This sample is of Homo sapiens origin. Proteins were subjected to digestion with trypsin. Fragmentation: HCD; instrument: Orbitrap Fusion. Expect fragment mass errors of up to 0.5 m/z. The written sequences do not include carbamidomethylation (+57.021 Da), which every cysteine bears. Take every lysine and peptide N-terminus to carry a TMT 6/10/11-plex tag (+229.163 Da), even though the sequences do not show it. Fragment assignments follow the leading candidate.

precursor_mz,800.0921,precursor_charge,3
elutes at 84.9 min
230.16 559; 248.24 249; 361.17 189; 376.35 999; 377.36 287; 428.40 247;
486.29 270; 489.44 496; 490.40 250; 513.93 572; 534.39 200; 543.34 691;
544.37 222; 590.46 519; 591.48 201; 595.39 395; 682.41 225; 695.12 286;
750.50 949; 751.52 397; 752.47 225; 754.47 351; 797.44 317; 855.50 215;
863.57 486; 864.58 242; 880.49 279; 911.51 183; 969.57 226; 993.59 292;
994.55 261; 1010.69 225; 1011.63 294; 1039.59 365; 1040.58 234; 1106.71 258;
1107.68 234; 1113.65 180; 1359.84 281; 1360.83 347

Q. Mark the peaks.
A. 376.35 = y1 +K | 489.44 = y2 +I | 590.46 = y3 +T | 750.50 = y4 +C | 863.57 = y5 +I | 1010.69 = y6 +F | 486.29 = b3 +ANA | 543.34 = b4 +G | 754.47 = b6 +PN | 855.50 = b7 +T | 428.40 = b7^2 | 969.57 = b8 +N | 513.93 = b9^2 +G | 1113.65 = b10 +S | 695.12 = b12^2 +QF | 993.59 = y6-NH3 | 377.36 = y1 iso1 | 544.37 = b4 iso1 | 591.48 = y3 iso1 | 751.52 = y4 iso1 | 864.58 = y5 iso1

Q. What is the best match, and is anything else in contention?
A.
1. ANAGPNTNGSQFFICTIK [0.99]

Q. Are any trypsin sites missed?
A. No missed cleavages.